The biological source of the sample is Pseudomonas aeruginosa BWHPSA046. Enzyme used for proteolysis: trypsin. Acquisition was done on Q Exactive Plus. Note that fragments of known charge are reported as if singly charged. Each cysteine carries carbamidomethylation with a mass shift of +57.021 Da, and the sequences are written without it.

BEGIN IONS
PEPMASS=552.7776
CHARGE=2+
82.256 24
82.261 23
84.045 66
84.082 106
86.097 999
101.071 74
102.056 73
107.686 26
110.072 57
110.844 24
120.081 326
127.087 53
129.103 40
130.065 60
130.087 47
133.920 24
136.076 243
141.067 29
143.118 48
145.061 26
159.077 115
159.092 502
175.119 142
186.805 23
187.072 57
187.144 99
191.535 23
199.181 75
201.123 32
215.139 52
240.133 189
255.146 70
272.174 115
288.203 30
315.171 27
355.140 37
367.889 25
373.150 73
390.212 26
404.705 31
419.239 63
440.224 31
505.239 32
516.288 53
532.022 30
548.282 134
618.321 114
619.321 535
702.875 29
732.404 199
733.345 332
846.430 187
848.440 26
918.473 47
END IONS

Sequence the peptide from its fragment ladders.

Precursor at m/z 552.7776 and 2+, hence neutral mass 1103.541 Da.

y series, read from the C-terminus, starting from water plus a proton (19.018):
y1 175.119: +156.101 = R
y2 272.174: +97.055 = P
y3 419.239: +147.065 = F
y4 548.282: +129.043 = E
y5 619.321: +71.039 = A
y6 732.404: +113.083 = L/I
y7 918.473: +186.069 = W
The whole peptide (MH+) lies 186.07 above the last y ion, matching perhaps W, or A + D, or E + G (order unknown)

Reading the b ions from the N-terminus, with a proton (1.007) as the start:
b 187.072: +186.065 = perhaps W, or A + D, or E + G (order unknown)
b 373.150: +186.078 = W

Together the steps give {186.065}WLAEFPR, with each open stretch written as its mass. I and L are not distinguished.

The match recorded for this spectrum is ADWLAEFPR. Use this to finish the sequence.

- AD: calculated 186.064, observed 186.065
The whole peptide comes to 1103.540 Da, against 1103.541 measured.

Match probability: 99%
Peak identities: imm(E-H2O) = 84.05; imm(L/I) = 86.10; imm(E) = 102.06; imm(F) = 120.08; a2 = 159.08; imm(W) = 159.09; y1 = 175.12; b2 = 187.07; y2-NH3 = 255.15; y2 = 272.17; b3-H2O = 355.14; b3 = 373.15; y3 = 419.24; y4 = 548.28; y5 = 619.32; y6 = 732.40; y7 = 918.47